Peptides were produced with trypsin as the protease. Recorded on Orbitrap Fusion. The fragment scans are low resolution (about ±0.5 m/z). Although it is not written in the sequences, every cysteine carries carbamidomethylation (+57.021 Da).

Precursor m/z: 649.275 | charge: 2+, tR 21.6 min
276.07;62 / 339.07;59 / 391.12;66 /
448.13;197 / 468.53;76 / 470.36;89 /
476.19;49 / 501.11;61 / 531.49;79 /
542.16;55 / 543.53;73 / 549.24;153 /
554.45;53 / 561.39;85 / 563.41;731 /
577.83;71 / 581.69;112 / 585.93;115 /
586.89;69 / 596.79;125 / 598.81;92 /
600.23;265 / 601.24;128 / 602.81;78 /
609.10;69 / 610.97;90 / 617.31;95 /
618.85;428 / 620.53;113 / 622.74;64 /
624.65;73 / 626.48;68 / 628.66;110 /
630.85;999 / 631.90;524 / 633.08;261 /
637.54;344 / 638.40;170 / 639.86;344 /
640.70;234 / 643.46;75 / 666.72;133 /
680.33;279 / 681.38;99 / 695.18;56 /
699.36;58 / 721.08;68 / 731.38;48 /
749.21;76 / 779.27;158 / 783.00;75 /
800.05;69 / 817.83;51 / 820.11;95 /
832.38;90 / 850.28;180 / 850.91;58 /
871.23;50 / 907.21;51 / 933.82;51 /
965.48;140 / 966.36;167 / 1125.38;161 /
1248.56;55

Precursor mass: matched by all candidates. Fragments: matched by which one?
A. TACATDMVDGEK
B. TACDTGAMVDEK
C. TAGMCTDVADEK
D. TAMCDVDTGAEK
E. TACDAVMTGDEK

E
Matching b and y ions: 8 for A, 11 for B, 8 for C, 5 for D and 13 for E.

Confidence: firm, 99%
Matched peaks: {"y10^2": 563.41, "precursor-18^2": 639.86, "y6": 680.33, "b6-18": 600.23, "b4 or y4": 448.13, "b8 or y8": 850.28, "y10": 1125.38, "y7": 779.27, "y5": 549.24, "y9": 965.48, "b6-18 M+1": 601.24, "y6 M+1": 681.38, "y11^2": 598.81, "y8-18": 832.38, "b7": 749.21, "y3": 391.12, "y2": 276.07, "b5-18": 501.11, "b9": 907.21, "b7-18": 731.38}